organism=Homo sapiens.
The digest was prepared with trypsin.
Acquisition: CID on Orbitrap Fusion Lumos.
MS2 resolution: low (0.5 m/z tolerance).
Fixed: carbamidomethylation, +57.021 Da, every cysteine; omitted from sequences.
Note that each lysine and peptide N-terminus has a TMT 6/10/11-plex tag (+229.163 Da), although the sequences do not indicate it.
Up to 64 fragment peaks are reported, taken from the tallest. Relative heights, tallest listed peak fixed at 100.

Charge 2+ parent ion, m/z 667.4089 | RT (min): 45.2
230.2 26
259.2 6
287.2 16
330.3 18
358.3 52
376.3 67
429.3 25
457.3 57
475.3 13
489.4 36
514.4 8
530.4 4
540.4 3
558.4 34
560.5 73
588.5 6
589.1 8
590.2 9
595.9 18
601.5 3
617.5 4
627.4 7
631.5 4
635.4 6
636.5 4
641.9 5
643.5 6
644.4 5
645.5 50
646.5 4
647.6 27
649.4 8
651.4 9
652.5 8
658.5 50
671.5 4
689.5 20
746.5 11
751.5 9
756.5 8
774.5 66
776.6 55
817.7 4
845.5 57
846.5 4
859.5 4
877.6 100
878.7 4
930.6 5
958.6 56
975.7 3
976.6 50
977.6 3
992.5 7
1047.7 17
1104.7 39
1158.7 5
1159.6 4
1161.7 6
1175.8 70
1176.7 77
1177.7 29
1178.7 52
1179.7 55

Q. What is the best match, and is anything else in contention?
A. GAVTSEALK (99%)

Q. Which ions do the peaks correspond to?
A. [(259.2, "a1"), (287.2, "b1"), (330.3, "a2"), (358.3, "b2"), (376.3, "y1"), (429.3, "a3"), (457.3, "b3"), (489.4, "y2"), (530.4, "a4"), (540.4, "b4-H2O"), (558.4, "b4"), (560.5, "y3"), (617.5, "a5"), (627.4, "b5-H2O"), (645.5, "b5"), (646.5, "b5 iso1"), (658.5, "p-H2O^2"), (671.5, "y4-H2O"), (689.5, "y4"), (746.5, "a6"), (756.5, "b6-H2O"), (774.5, "b6"), (776.6, "y5"), (845.5, "b7"), (846.5, "b7 iso1"), (859.5, "y6-H2O"), (877.6, "y6"), (878.7, "y6 iso1"), (930.6, "a8"), (958.6, "b8"), (976.6, "y7"), (977.6, "y7 iso1"), (1047.7, "y8")]

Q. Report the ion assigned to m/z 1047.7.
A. m/z 1047.7 is labelled y8, which refers to the last 8 residues (AVTSEALK), charge 1+.

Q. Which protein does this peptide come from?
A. Large ribosomal subunit protein mL54 (MRPL54, Q6P161), residues 49 to 57.